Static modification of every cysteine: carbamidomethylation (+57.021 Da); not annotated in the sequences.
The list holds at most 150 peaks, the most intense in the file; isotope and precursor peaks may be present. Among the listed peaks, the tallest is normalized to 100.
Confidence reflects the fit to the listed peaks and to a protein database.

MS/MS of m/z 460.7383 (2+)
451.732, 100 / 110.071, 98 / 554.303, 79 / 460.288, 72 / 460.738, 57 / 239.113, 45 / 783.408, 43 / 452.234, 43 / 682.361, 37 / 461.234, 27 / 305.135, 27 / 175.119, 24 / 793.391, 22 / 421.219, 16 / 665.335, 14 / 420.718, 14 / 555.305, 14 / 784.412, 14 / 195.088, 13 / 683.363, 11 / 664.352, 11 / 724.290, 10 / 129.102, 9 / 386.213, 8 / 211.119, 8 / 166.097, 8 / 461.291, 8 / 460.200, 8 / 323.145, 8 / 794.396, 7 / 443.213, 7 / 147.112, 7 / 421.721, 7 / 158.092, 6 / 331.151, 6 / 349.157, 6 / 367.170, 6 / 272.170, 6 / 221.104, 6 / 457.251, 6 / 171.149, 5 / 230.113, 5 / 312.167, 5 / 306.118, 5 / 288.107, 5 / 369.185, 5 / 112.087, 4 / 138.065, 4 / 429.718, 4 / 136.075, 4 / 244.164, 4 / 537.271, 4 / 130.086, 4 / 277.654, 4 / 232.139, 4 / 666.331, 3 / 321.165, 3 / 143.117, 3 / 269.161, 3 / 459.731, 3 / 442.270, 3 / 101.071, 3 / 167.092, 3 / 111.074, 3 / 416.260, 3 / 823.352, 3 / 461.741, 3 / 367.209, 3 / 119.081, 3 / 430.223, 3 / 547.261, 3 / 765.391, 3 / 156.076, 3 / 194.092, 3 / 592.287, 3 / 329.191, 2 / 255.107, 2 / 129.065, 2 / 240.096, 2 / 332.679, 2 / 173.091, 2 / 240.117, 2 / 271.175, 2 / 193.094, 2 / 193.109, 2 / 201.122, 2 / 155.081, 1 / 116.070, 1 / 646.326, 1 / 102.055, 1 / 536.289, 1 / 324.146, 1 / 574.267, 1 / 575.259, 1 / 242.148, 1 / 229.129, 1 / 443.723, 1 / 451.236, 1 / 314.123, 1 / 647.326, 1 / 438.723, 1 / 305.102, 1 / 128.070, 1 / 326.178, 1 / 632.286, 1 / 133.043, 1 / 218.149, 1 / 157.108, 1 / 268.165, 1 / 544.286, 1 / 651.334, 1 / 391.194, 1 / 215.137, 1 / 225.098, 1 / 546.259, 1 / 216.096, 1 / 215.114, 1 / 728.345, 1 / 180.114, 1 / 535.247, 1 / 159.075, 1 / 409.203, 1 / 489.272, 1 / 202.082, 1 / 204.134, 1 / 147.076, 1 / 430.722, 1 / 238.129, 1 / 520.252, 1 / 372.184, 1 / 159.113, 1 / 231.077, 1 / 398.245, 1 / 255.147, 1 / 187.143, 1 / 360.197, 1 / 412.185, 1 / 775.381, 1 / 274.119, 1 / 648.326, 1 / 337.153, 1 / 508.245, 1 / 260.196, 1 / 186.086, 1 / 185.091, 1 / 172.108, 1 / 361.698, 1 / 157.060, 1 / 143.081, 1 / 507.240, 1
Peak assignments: 175.119 [y1]; 232.139 [y2]; 329.191 [y3]; 386.213 [y4]; 457.251 [y5]; 229.129 [y5^2]; 554.303 [y6]; 277.654 [y6^2]; 682.361 [y7]; 783.408 [y8]; 239.113 [b2]; 367.170 [b3]; 592.287 [b6]; 157.108 [y1-H2O]; 158.092 [y1-NH3]; 215.114 [y2-NH3]; 312.167 [y3-NH3]; 369.185 [y4-NH3]; 537.271 [y6-NH3]; 665.335 [y7-NH3]; 765.391 [y8-H2O]; 221.104 [b2-H2O]; 349.157 [b3-H2O]; 574.267 [b6-H2O]; 575.259 [b6-NH3]; 728.345 [b8-H2O]; 211.119 [a2]; 451.732 [precursor-H2O^2]; 460.738 [precursor^2]; 129.065 [int(AG)]; 155.081 [int(GP)]; 230.113 [int(TQ)]; 101.071 [immonium Q]; 110.071 [immonium H]; 112.087 [immonium R-NH3]; 111.074 [immonium H 13C]; 240.117 [b2 13C]; 452.234 [precursor-H2O^2 13C]; 555.305 [y6 13C]; 683.363 [y7 13C]; 784.412 [y8 13C]
Putative IDs:
* HTQPAGPGR 99%
Mods: none | Chemical formula: C38H61N15O12 | Theoretical neutral mass: 919.4624 Da | Share of listed intensity explained: 60% | Precursor neutral mass: 919.462 Da | Order not shown by the fragments: none

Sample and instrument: The sample is from Homo sapiens. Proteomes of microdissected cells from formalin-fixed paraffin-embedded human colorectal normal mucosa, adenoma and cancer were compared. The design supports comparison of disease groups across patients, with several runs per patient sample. The sample: material: colorectal tissue, microdissected cells (FFPE); clinical group: cancer. The peptides come from proteins digested with trypsin. Fragmentation | HCD.